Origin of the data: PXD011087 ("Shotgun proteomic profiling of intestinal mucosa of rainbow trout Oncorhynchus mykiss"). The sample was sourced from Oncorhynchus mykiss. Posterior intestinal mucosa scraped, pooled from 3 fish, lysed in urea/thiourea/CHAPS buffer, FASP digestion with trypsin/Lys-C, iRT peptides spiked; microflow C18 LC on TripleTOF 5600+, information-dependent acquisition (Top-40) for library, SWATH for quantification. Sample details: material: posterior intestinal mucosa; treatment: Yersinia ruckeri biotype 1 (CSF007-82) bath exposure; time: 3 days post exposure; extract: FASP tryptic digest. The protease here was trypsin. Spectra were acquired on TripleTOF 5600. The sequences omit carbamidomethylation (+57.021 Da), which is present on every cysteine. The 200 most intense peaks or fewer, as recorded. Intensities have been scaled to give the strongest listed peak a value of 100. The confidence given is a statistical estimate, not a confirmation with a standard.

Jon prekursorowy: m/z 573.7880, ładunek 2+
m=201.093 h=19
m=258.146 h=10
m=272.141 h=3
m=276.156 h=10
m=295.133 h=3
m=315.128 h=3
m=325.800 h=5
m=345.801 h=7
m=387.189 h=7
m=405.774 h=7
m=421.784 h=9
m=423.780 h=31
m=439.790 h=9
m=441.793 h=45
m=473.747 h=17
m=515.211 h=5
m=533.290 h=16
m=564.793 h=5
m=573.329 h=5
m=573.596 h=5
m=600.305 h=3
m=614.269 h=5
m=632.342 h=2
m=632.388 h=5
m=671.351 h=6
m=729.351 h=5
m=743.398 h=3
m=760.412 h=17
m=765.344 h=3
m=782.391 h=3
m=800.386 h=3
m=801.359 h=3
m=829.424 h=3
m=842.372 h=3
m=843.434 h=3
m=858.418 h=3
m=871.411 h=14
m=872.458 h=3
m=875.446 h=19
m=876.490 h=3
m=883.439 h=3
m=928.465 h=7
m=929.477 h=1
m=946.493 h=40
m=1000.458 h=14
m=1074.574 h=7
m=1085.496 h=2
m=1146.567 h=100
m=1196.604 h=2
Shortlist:
- AEADQVKEEK - 0.99
Modified residues: none; Formula: C47H79N13O20; Calculated monoisotopic mass: 1145.5564 Da; Mass error: +4.4 ppm; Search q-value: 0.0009; Precursor neutral mass: 1145.561 Da; Residues the ladder does not order: A1-E2, K7-E8
Assigned peaks:
1146.567 → p
946.493 → y8
875.446 → y7
473.747 → y8++
760.412 → y6
533.290 → y4
871.411 → b8
1000.458 → b9
258.146 → y2-H2O
276.156 → y2
928.465 → y8-H2O
387.189 → y3-H2O
515.211 → b5
614.269 → b6
315.128 → internal ADQ
743.398 → y6-NH3
858.418 → y7-NH3